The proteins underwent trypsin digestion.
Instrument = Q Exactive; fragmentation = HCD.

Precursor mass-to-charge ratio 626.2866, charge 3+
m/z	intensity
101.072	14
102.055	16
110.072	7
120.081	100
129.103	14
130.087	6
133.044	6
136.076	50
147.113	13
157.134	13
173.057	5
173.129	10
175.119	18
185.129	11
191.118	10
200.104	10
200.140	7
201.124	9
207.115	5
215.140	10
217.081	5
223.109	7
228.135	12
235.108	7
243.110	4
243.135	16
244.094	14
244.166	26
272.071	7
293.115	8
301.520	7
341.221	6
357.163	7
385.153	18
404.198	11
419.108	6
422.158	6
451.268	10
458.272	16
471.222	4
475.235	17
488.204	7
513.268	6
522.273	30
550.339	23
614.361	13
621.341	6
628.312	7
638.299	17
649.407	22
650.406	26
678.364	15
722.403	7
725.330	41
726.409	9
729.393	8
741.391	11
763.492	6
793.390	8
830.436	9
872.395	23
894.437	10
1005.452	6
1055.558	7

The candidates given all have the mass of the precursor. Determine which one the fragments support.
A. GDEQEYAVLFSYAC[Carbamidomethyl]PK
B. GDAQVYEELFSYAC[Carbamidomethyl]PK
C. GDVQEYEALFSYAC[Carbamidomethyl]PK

GDAQVYEELFSYAC[Carbamidomethyl]PK, listed as B.

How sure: 99%
Matched peaks: 101.072 is imm Q, 102.055 is imm E, 120.081 is imm F, 129.103 is y_1-H2O, 130.087 is y_1-NH3, 133.044 is imm C(cam), 136.076 is imm Y, 147.113 is y_1, 173.057 is b_2, 244.094 is b_3, 244.166 is y_2, 404.198 is y_3, 422.158 is internal YEE, 471.222 is b_5, 475.235 is y_4, 638.299 is y_5, 725.330 is y_6, 872.395 is y_7, 1005.452 is b_9